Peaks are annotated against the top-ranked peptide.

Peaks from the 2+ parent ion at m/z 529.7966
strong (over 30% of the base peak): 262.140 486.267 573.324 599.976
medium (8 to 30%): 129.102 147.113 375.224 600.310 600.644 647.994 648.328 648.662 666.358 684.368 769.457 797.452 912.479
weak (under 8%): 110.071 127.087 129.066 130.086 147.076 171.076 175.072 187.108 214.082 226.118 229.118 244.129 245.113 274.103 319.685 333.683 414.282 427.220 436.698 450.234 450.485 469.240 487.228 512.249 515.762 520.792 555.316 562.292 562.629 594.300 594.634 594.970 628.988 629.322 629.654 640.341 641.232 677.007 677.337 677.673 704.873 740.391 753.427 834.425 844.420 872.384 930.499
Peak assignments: [(147.113, "y1"), (262.140, "y2"), (375.224, "y3"), (573.324, "y5"), (486.267, "b4"), (684.368, "b6"), (797.452, "b7"), (912.479, "b8"), (129.102, "y1-H2O"), (130.086, "y1-NH3"), (244.129, "y2-H2O"), (245.113, "y2-NH3"), (555.316, "y5-H2O"), (469.240, "b4-NH3"), (666.358, "b6-H2O"), (333.683, "b6-H2O²⁺"), (769.457, "a7"), (520.792, "precursor-H2O²⁺"), (229.118, "int(ID)"), (427.220, "int(ITDP)")]
Proposed sequence: RITDPTIDK - very strong
Modified residues: none; Precursor mass error: +1.8 ppm; Bond coverage: 4 of 8; From protein: Lysine-specific histone demethylase 2 (KDM1B, Q8NB78)

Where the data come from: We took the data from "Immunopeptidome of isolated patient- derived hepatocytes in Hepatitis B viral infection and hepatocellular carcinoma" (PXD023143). Source organism: Homo sapiens. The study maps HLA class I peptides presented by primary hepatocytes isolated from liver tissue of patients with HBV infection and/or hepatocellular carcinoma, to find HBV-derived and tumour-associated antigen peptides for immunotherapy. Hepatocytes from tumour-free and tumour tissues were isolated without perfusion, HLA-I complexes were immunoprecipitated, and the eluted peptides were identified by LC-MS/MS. Recorded for this sample: extract: HLA-I bound peptides (immunoprecipitation). The experiment did not involve protease digestion of the sample. Peptides were fragmented with HCD and the spectra were recorded on Orbitrap Fusion Lumos.